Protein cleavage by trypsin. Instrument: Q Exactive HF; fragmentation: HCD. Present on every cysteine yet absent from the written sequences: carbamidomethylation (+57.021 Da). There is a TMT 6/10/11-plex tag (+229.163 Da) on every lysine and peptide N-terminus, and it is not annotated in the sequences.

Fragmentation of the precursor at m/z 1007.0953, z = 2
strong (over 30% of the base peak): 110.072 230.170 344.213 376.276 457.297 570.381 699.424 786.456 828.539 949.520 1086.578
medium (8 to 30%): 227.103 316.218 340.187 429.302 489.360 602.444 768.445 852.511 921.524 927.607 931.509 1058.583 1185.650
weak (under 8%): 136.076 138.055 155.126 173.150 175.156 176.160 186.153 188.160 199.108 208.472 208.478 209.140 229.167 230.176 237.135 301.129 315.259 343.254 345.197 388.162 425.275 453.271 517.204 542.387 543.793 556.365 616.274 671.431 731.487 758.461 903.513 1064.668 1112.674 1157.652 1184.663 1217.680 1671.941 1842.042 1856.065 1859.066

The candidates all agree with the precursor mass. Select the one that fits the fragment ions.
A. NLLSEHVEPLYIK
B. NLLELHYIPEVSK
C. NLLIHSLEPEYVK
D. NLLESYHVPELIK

Best fit: D
Matched b and y fragment ions: 6 for A, 5 for B, 4 for C and 16 for D.

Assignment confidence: 0.99
Matched peaks:
- 110.072: imm H
- 136.076: imm Y
- 199.108: internal-PE-CO
- 209.140: internal-HV-CO
- 227.103: internal-PE
- 230.170: tag ion
- 237.135: internal-HV
- 301.129: internal-YH
- 316.218: a1
- 340.187: internal-PEL
- 344.213: b1
- 376.276: y1
- 388.162: internal-SYH
- 429.302: a2
- 453.271: internal-PELI
- 457.297: b2
- 489.360: y2
- 517.204: internal-ESYH
- 542.387: a3
- 543.793: b7^2
- 570.381: b3
- 602.444: y3
- 671.431: a4
- 699.424: b4
- 731.487: y4
- 758.461: a5
- 768.445: b5-H2O
- 786.456: b5
- 828.539: y5
- 921.524: a6
- 927.607: y6
- 931.509: b6-H2O
- 949.520: b6
- 1058.583: a7
- 1064.668: y7
- 1086.578: b7
- 1157.652: a8
- 1185.650: b8